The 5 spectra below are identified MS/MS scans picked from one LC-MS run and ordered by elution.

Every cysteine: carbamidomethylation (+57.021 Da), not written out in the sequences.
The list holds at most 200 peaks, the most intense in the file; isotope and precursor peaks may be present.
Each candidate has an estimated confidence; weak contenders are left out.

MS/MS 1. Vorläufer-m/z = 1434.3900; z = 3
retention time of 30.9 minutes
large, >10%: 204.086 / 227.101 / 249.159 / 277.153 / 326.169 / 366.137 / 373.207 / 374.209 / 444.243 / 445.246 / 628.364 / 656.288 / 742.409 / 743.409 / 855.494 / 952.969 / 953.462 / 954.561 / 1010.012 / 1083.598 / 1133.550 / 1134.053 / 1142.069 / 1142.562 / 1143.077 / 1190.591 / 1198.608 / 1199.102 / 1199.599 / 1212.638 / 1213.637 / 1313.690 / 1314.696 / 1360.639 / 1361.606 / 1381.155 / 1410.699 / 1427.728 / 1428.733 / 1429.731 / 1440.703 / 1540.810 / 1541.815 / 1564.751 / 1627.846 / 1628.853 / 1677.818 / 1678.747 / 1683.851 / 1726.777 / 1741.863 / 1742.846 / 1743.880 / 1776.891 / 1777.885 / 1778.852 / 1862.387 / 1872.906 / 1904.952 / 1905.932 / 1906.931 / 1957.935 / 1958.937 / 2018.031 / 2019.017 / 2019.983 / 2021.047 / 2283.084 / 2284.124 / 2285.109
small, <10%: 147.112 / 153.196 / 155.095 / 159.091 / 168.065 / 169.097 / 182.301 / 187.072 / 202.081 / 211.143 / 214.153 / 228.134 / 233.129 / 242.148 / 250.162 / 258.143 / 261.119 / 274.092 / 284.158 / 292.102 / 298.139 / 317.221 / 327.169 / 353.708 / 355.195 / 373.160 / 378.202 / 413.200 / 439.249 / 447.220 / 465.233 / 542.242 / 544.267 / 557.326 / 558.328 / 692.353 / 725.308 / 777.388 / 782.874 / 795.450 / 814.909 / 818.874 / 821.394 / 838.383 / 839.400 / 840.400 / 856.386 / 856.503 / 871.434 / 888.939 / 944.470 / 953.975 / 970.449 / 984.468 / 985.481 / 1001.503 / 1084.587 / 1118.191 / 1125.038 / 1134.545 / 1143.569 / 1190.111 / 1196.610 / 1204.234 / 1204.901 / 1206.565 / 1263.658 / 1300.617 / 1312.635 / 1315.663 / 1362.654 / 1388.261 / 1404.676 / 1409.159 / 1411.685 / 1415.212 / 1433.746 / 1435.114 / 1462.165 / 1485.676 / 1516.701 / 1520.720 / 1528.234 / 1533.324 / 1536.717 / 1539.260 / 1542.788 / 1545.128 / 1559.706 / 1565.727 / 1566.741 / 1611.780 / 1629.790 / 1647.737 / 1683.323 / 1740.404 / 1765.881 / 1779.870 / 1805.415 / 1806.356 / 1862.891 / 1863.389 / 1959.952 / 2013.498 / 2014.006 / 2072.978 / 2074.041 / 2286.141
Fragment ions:
* 147.112 = y1
* 169.097 = internal AP
* 202.081 = internal NS
* 211.143 = internal LP
* 214.153 = internal QL-CO
* 227.101 = internal PE
* 228.134 = internal LN
* 242.148 = internal QL
* 249.159 = a2
* 250.162 = a2 isotope
* 258.143 = y2-H2O
* 277.153 = b2
* 298.139 = internal APE
* 326.169 = internal PLD
* 327.169 = internal PLD isotope
* 355.195 = y3-H2O
* 373.207 = y3
* 374.209 = y3 isotope
* 378.202 = b3
* 413.200 = internal PLDS
* 444.243 = y4
* 445.246 = y4 isotope
* 447.220 = b4-H2O
* 465.233 = b4
* 542.242 = internal PLDSE
* 557.326 = y5
* 558.328 = y5 isotope
* 628.364 = y6
* 656.288 = internal PLDSEN
* 692.353 = b6
* 742.409 = y7
* 743.409 = y7 isotope
* 782.874 = b14++
* 821.394 = b7
* 839.400 = b15++
* 855.494 = y8
* 856.503 = y8 isotope
* 871.434 = y16++
* 888.939 = b16++
* 944.470 = b17-NH3++
* 952.969 = b17++
* 954.561 = y9
* 1083.598 = y10
* 1133.550 = y21-NH3++
* 1134.053 = y21-NH3++ isotope
* 1134.545 = y21-NH3++ 2nd isotope
* 1142.069 = y21++
* 1142.562 = y21++ isotope
* 1190.111 = y22-NH3++
* 1198.608 = y22++
* 1199.102 = y22++ isotope
* 1199.599 = y22++ 2nd isotope
* 1206.565 = b11-NH3
* 1212.638 = y11
* 1213.637 = y11 isotope
* 1313.690 = y12
* 1314.696 = y12 isotope
* 1360.639 = b12
* 1410.699 = y13-NH3
* 1427.728 = y13
* 1428.733 = y13 isotope
* 1429.731 = y13 2nd isotope
* 1536.717 = a14
* 1539.260 = y28++
* 1540.810 = y14
* 1541.815 = y14 isotope
* 1564.751 = b14
* 1627.846 = y15
* 1628.853 = y15 isotope
* 1677.818 = b15
* 1740.404 = y32++
* 1741.863 = y16
* 1776.891 = b16
* 1777.885 = b16 isotope
* 1904.952 = b17
* 1957.935 = y18
* 1958.937 = y18 isotope
* 1959.952 = y18 2nd isotope
* 2018.031 = b18
* 2072.978 = y19
* 2283.084 = y21
Shortlist: {"YITSLNEDSTVHGFLVQLPLDSENSINTEEVINAIAPEK picked at isotope +1": 0.85, "YITSLNEDSTVHGFLVQ[+0.9840]LPLDSENSINTEEVINAIAPEK": 0.05}
Monoisotopic mass: 4299.1434 Da; Intensity explained: 61%; Protein match: C-1-tetrahydrofolate synthase, cytoplasmic (MTHFD1, P11586)

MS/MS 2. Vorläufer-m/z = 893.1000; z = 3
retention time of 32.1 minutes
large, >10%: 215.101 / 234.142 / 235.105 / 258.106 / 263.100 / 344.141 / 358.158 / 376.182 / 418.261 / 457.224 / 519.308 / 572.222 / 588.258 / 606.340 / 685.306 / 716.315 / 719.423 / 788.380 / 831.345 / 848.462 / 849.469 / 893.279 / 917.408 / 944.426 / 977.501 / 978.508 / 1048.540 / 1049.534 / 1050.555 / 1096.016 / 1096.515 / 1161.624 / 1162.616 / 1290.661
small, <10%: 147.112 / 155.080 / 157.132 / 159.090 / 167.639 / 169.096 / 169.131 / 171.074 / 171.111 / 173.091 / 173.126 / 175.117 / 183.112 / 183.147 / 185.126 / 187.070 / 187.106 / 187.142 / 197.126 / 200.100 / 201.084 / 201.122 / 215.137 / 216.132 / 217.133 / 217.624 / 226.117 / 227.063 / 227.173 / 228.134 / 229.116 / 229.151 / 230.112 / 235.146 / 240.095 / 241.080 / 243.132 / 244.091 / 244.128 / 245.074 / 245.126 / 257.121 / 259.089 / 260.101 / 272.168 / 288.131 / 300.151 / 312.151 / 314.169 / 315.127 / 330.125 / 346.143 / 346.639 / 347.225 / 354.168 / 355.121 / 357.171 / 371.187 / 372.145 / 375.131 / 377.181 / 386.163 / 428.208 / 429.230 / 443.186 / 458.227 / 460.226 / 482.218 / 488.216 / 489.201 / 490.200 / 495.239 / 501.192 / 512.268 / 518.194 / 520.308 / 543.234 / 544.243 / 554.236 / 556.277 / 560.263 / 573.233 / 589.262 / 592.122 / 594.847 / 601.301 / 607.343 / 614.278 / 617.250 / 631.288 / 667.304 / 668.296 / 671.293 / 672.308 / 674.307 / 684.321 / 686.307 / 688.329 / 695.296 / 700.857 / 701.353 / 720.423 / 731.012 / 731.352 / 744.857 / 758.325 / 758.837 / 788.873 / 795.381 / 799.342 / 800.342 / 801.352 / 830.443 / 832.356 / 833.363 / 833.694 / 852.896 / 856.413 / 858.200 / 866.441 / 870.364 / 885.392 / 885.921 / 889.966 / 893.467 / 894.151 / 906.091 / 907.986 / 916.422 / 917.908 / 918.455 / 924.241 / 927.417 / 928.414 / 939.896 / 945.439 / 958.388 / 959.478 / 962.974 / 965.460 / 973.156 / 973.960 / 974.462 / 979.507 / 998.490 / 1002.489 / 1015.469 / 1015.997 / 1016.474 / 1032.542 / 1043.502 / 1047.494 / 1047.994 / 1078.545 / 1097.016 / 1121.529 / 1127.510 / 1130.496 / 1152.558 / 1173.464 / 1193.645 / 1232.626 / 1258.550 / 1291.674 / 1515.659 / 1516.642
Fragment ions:
* 147.112 = y1
* 155.080 = internal TA-H2O
* 157.132 = internal IA-CO
* 173.091 = internal TA
* 185.126 = internal IA
* 187.070 = internal AD
* 187.106 = a2
* 201.084 = internal AE
* 201.122 = y4-NH3++
* 215.101 = b2
* 215.137 = internal EL-CO
* 216.132 = y2-H2O
* 227.063 = internal DE-H2O
* 229.116 = internal DI
* 230.112 = internal QE-CO
* 234.142 = y2
* 235.146 = y2 isotope
* 240.095 = internal QE-H2O
* 241.080 = internal EE-H2O
* 243.132 = internal EL
* 244.091 = internal QD
* 245.074 = internal DE
* 257.121 = internal QQ
* 258.106 = internal QE
* 259.089 = internal EE
* 300.151 = internal DIA
* 314.169 = internal ELA
* 315.127 = internal ADQ
* 330.125 = internal AEE
* 344.141 = b3
* 347.225 = y3
* 357.171 = internal QDI
* 358.158 = internal DEL
* 371.187 = internal QEL
* 372.145 = internal DQQ
* 375.131 = internal MQD
* 386.163 = internal QQE
* 418.261 = y4
* 428.208 = internal QDIA
* 429.230 = a4
* 443.186 = internal ADQQ
* 457.224 = b4
* 458.227 = b4 isotope
* 501.192 = internal DQQE
* 519.308 = y5
* 520.308 = y5 isotope
* 588.258 = b5
* 589.262 = b5 isotope
* 606.340 = y6
* 607.343 = y6 isotope
* 688.329 = a6
* 700.857 = y13-H2O++
* 701.353 = y13-H2O++ isotope
* 716.315 = b6
* 719.423 = y7
* 720.423 = y7 isotope
* 830.443 = y8-H2O
* 831.345 = b7
* 848.462 = y8
* 849.469 = y8 isotope
* 944.426 = b8
* 977.501 = y9
* 978.508 = y9 isotope
* 979.507 = y9 2nd isotope
* 1015.469 = b9
* 1016.474 = b9 isotope
* 1048.540 = y10
* 1049.534 = y10 isotope
* 1130.496 = b10
* 1161.624 = y11
* 1258.550 = b11
* 1290.661 = y12
* 1291.674 = y12 isotope
* 1515.659 = b13
Shortlist: {"VDELMQDIADQQELAEEISTAISK picked at isotope +1": 0.85}
Monoisotopic mass: 2675.2848 Da; Intensity explained: 49%; Protein match: Charged multivesicular body protein 4b (CHMP4B, Q9H444)

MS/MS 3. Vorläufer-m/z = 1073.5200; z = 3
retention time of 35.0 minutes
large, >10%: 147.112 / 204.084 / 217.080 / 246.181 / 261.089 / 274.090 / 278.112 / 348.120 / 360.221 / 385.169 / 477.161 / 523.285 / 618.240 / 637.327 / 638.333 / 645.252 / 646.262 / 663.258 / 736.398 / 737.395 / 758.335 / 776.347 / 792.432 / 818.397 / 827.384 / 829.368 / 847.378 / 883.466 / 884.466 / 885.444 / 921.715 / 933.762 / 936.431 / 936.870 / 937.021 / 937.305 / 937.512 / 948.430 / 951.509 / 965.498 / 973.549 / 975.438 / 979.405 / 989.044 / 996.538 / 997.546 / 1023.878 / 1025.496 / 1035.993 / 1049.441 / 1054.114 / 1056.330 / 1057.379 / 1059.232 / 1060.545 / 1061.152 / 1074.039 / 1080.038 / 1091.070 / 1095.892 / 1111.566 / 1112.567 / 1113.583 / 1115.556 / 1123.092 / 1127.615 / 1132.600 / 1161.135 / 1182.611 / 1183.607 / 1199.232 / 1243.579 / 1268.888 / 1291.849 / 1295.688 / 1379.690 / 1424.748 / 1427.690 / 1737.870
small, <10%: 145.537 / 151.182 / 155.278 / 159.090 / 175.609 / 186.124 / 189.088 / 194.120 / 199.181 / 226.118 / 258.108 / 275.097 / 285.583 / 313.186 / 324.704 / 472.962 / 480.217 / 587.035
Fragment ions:
* 147.112 = y1
* 189.088 = a2
* 217.080 = b2
* 246.181 = y2
* 258.108 = internal QE
* 261.089 = internal EM
* 278.112 = internal NY
* 313.186 = internal LAQ
* 348.120 = b3
* 360.221 = y3
* 477.161 = b4
* 523.285 = y4
* 637.327 = y5
* 638.333 = y5 isotope
* 645.252 = b6-H2O
* 663.258 = b6
* 736.398 = y6
* 737.395 = y6 isotope
* 758.335 = b7-H2O
* 776.347 = b7
* 829.368 = b8-H2O
* 847.378 = b8
* 883.466 = y7
* 884.466 = y7 isotope
* 975.438 = b9
* 996.538 = y8
* 997.546 = y8 isotope
* 1111.566 = y9
* 1112.567 = y9 isotope
* 1182.611 = y10
* 1183.607 = y10 isotope
* 1295.688 = y11
* 1424.748 = y12
* 1737.870 = y15
Shortlist: {"SEMESVLAQLDNYGQQELADLFVNYNVK picked at isotope +1": 0.90}
Monoisotopic mass: 3216.5285 Da; Intensity explained: 52%; Protein match: Glycine--tRNA ligase (GARS1, P41250)

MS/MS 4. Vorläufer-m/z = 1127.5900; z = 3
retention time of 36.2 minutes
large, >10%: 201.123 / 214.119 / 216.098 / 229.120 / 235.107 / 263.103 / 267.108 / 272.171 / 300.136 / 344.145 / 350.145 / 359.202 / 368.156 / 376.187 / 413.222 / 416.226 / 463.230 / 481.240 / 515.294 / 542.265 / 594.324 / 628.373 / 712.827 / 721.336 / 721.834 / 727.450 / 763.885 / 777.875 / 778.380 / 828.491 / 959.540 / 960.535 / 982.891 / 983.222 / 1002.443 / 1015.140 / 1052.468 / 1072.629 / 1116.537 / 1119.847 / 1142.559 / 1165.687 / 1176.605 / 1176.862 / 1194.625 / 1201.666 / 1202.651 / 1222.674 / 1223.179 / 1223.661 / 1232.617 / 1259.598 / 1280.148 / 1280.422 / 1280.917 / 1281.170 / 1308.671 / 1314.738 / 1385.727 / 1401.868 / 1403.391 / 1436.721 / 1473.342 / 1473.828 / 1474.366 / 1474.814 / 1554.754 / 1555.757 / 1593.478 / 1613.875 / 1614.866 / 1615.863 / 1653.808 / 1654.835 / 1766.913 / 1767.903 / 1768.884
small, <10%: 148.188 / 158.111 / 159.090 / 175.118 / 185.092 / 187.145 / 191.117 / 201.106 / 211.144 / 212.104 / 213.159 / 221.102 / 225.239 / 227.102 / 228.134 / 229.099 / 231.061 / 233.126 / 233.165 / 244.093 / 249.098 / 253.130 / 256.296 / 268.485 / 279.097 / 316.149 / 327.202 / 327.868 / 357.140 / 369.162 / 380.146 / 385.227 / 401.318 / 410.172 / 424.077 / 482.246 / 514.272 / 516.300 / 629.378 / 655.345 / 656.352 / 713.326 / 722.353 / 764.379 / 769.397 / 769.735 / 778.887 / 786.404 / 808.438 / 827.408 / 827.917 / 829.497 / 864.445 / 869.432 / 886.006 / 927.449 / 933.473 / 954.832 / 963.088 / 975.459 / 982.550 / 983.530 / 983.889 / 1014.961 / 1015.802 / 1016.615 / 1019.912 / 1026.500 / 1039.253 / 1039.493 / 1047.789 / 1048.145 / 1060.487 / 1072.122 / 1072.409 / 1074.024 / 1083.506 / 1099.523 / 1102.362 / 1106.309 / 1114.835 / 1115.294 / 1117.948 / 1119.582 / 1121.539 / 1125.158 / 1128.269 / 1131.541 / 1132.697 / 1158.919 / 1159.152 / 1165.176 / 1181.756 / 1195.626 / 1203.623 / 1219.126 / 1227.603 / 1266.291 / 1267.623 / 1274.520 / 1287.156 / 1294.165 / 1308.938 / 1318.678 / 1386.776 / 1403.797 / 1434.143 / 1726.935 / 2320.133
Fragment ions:
* 175.118 = y1
* 214.119 = b2
* 272.171 = y2
* 300.136 = internal PMA
* 327.202 = b3
* 350.145 = internal EHT-H2O
* 359.202 = y3
* 368.156 = internal EHT
* 369.162 = internal EHT isotope
* 380.146 = internal TDY
* 413.222 = internal LPMA
* 416.226 = y4
* 481.240 = b9-H2O++
* 515.294 = y5
* 516.300 = y5 isotope
* 542.265 = internal PMALE
* 628.373 = y6
* 629.378 = y6 isotope
* 655.345 = internal PMALEL
* 656.352 = internal PMALEL isotope
* 712.827 = b13-NH3++
* 713.326 = b13-NH3++ isotope
* 721.336 = b13++
* 721.834 = b13++ isotope
* 727.450 = y7
* 777.875 = b14++
* 778.380 = b14++ isotope
* 778.887 = b14++ 2nd isotope
* 827.408 = b15++
* 827.917 = b15++ isotope
* 828.491 = y8
* 829.497 = y8 isotope
* 864.445 = b8
* 959.540 = y9
* 960.535 = y9 isotope
* 1072.629 = y10
* 1142.559 = b10
* 1201.666 = y11
* 1267.623 = b23-H2O++
* 1314.738 = y12
* 1318.678 = b24-NH3++
* 1554.754 = b14
* 1555.757 = b14 isotope
* 1613.875 = y15
* 1614.866 = y15 isotope
* 1615.863 = y15 2nd isotope
* 1653.808 = b15
* 1726.935 = y16
* 1766.913 = b16
* 1767.903 = b16 isotope
Shortlist: {"VNLIGEHTDYNQGLVLPMALELMTVLVGSPR picked at isotope +1": 0.90}
Monoisotopic mass: 3378.7680 Da; Intensity explained: 46%; Protein match: Galactokinase (GALK1, P51570)

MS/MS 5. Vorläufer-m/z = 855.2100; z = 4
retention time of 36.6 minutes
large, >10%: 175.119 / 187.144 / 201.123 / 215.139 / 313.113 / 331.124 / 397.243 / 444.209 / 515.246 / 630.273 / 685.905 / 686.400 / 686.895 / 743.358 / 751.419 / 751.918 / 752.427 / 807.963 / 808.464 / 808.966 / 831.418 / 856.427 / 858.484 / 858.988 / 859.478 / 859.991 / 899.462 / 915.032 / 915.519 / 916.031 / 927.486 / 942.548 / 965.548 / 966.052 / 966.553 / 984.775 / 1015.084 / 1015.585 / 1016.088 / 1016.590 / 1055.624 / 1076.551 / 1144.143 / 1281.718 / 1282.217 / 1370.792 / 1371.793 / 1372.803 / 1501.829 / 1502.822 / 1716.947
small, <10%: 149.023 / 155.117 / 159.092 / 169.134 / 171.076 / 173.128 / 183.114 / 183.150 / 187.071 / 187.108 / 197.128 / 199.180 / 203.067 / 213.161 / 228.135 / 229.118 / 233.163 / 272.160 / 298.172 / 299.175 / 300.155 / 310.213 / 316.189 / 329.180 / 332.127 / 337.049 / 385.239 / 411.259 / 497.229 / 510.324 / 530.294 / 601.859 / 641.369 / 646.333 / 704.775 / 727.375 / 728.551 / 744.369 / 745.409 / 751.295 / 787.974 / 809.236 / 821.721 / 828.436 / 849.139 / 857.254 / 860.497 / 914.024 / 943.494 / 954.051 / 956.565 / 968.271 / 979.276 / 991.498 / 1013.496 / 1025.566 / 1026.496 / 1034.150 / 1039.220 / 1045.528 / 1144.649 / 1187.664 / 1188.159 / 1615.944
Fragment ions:
* 173.128 = internal LS-CO
* 175.119 = y1
* 183.114 = internal LS-H2O
* 187.071 = internal AD
* 187.144 = internal TI-CO
* 197.128 = internal TI-H2O
* 201.123 = internal LS
* 203.067 = b2
* 215.139 = internal TI
* 229.118 = internal DI
* 300.155 = internal IAD
* 313.113 = b3-H2O
* 316.189 = internal TIT
* 329.180 = internal SQI
* 331.124 = b3
* 332.127 = b3 isotope
* 444.209 = b4
* 497.229 = b5-H2O
* 515.246 = b5
* 601.859 = y9++
* 630.273 = b6
* 685.905 = y11++
* 686.400 = y11++ isotope
* 743.358 = b7
* 751.419 = y12++
* 751.918 = y12++ isotope
* 807.963 = y13++
* 808.464 = y13++ isotope
* 808.966 = y13++ 2nd isotope
* 858.484 = y14++
* 858.988 = y14++ isotope
* 915.032 = y15++
* 942.548 = y7
* 956.565 = y16-H2O++
* 965.548 = y16++
* 966.052 = y16++ isotope
* 966.553 = y16++ 2nd isotope
* 1015.084 = y17++
* 1015.585 = y17++ isotope
* 1016.088 = y17++ 2nd isotope
* 1016.590 = y17++ 3rd isotope
* 1026.496 = b10-H2O
* 1055.624 = y8
* 1370.792 = y11
* 1371.793 = y11 isotope
* 1372.803 = y11 2nd isotope
* 1501.829 = y12
* 1502.822 = y12 isotope
Shortlist: {"DSQIADILSTSGTVVTITIMPAFIFEHIIKR picked at isotope +1": 0.90}
Monoisotopic mass: 3415.8425 Da; Intensity explained: 68%; Protein match: Syntenin-1 (SDCBP, O00560)

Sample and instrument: The sample was prepared from Homo sapiens. Conditions of this sample: strain: HEK293T; material: virus-like particles; genotype: GAG-MYD88 bait. Proteins were subjected to digestion with trypsin. The experiment used HCD for fragmentation.